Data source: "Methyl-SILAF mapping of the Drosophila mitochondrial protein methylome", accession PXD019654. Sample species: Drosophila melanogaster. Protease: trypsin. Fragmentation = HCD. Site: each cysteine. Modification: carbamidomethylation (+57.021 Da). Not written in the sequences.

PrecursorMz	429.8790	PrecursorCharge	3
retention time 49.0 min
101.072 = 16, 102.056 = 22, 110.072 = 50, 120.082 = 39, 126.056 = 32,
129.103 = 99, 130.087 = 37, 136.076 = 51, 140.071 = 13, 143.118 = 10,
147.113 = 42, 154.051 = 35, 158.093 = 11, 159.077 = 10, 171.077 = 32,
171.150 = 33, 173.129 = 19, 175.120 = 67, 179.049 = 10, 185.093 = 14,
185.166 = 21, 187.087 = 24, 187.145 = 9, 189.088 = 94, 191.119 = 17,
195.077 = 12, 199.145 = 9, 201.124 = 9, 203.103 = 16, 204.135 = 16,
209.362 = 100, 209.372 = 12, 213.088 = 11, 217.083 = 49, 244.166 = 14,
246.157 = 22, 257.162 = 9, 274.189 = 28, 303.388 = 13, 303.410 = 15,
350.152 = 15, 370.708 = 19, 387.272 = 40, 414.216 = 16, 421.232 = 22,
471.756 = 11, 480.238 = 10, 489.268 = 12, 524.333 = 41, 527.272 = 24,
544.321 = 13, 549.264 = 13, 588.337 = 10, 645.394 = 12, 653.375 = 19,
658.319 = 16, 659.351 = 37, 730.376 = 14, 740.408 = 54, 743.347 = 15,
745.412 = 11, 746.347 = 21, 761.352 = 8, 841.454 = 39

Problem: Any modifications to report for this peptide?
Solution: No.

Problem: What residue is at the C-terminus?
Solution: Residue: arginine (R).

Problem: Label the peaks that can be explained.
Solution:
ion	m/z
immonium E	102.056
immonium H	110.072
y1-NH3	158.093
y1	175.120
a2	189.088
b2	217.083
y2-NH3	257.162
y2	274.189
y6++	370.708
y3	387.272
y7++	421.232
y8++	471.756
y4	524.333
y9-H2O++	527.272
y5	653.375
y6	740.408
y7	841.454

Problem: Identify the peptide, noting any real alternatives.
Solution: SEETTSEHIVR
Chance of being right: 0.99

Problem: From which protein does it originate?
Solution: glycerol kinase (Gk1, Q9W0U0), residues 394 to 404.

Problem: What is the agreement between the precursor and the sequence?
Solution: By calculation the m/z is 429.8774, which means an error of +3.8 ppm.

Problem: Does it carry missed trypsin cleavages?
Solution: No, none.